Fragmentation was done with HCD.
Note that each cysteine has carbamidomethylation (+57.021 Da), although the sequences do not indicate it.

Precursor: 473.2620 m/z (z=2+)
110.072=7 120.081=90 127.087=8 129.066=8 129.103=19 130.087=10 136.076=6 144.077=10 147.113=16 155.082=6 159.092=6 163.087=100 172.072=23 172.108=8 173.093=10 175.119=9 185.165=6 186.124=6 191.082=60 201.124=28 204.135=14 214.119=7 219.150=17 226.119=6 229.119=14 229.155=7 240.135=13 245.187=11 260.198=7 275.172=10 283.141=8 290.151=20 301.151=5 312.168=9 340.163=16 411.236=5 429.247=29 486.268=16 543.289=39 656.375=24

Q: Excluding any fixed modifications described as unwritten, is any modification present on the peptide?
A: Yes (carbamylation on the N-terminus).

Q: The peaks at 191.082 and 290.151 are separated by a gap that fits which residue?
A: A gap of 99.069 fits valine (V), residue mass 99.068.

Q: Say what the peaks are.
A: y_1 +K at 147.113; y_2 +G at 204.135; y_3 +A at 275.172; y_5 +PG at 429.247; y_6 +G at 486.268; y_7 +G at 543.289; y_8 +L at 656.375; b_1 +[Carbamyl]-F at 191.082; b_2 +V at 290.151; y_1-18 at 129.103; y_1-17 at 130.087; y_2-18 at 186.124; a_1 at 163.087; int(GP-28) at 127.087; int(GA) at 129.066; int(GP) at 155.082; int(PGA) at 226.119; int(GPGA) at 283.141; imm(F) at 120.081

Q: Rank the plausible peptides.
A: [Carbamyl]-FVLGGPGAGK (confidence 99%)